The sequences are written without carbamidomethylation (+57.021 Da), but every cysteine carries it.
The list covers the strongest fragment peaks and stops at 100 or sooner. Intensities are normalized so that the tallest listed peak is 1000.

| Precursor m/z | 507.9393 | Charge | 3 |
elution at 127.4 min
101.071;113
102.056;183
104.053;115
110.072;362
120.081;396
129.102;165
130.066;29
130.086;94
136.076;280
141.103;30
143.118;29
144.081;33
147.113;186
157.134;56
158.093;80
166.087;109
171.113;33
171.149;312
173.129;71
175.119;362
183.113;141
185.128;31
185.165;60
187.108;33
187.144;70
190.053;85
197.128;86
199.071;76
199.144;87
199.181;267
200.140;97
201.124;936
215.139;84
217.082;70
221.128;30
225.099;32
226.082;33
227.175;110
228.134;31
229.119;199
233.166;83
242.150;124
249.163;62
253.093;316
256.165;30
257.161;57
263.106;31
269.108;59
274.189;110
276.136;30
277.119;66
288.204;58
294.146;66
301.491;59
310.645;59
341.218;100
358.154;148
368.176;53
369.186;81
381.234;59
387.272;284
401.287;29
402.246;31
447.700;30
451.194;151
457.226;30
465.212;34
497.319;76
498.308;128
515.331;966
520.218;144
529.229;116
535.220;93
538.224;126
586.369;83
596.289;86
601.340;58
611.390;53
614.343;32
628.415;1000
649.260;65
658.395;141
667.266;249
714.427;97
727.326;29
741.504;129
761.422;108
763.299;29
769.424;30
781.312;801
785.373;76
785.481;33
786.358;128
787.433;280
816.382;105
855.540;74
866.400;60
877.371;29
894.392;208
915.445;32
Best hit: HDPTSENILQLVR, 0.99
Formula: C65H108N20O22
Mass error: +0.9 ppm
Matched intensity: 53%
Backbone bonds with an ion: 10 of 12
From protein: Serine/threonine-protein kinase (PRKD1, A0A8V0XU96)
Protein positions: 85-97
Neutral mass: 1520.796 Da
Peak annotations: [(628.415, "y_5"), (515.331, "y_4"), (781.312, "b_7"), (110.072, "imm(H)"), (175.119, "y_1"), (253.093, "b_2"), (387.272, "y_3"), (199.181, "internal IL-CO"), (667.266, "b_6"), (894.392, "b_8"), (102.056, "imm(E)"), (451.194, "b_4"), (520.218, "b_5-H2O"), (741.504, "y_6"), (498.308, "y_4-NH3"), (538.224, "b_5"), (242.150, "internal LQ"), (529.229, "internal PTSEN"), (101.071, "imm(Q)"), (227.175, "internal IL"), (274.189, "y_2"), (341.218, "internal NIL"), (200.140, "internal NI-CO"), (158.093, "y_1-NH3"), (497.319, "y_4-H2O"), (199.071, "internal SE-H2O"), (855.540, "y_7"), (217.082, "internal SE"), (649.260, "b_6-H2O"), (866.400, "a_8"), (257.161, "y_2-NH3"), (611.390, "y_5-NH3"), (225.099, "a_2"), (228.134, "internal NI"), (447.700, "b_8++"), (763.299, "b_7-H2O"), (877.371, "b_8-NH3")]

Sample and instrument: Sample conditions: organism: Gallus gallus; fraction: high-pH fraction 7. Digested with trypsin. Instrument: Q Exactive (fragmentation by HCD).